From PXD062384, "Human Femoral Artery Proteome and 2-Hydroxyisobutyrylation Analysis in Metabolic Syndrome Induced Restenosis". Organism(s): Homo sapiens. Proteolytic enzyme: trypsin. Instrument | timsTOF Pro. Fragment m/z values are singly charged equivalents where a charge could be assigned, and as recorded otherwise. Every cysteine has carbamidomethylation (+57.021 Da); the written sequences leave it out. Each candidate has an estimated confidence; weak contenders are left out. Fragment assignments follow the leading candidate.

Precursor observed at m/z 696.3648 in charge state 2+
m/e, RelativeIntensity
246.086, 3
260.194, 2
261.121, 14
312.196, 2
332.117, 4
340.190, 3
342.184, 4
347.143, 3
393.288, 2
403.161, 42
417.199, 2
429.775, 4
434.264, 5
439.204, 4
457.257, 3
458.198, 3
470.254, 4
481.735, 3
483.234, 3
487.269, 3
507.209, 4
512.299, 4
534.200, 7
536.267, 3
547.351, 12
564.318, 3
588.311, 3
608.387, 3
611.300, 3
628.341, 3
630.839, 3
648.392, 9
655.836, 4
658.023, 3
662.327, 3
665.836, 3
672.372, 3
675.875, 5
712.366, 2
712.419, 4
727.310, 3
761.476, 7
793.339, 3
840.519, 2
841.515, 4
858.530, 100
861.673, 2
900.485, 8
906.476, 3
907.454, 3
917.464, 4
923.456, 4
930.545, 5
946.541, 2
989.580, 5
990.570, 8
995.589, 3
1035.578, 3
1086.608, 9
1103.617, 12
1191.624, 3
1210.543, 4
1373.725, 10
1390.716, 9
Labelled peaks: 260.194 y2 +LK, 434.264 y4 +SS, 547.351 y5 +I, 648.392 y6 +T, 761.476 y7 +L, 858.530 y8 +P, 429.775 y8++, 989.580 y9 +M, 1103.617 y10 +N, 403.161 b3 +[Delta:H(2)C(2)]-DFN, 534.200 b4 +M, 840.519 y8-H2O, 841.515 y8-NH3, 1086.608 y10-NH3, 727.310 b6-NH3, 261.121 a2, 342.184 MPL internal
What it could be:
  [Delta:H(2)C(2)]-DFNMPLTISSLK, probability 0.90
Modified residues: an acetaldehyde adduct on the N-terminus
Calculated monoisotopic mass: 1390.7166 Da
Error: -1.1 ppm
Explained intensity: 58%
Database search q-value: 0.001
Protein's organism: Homo sapiens
Precursor neutral mass: 1390.715 Da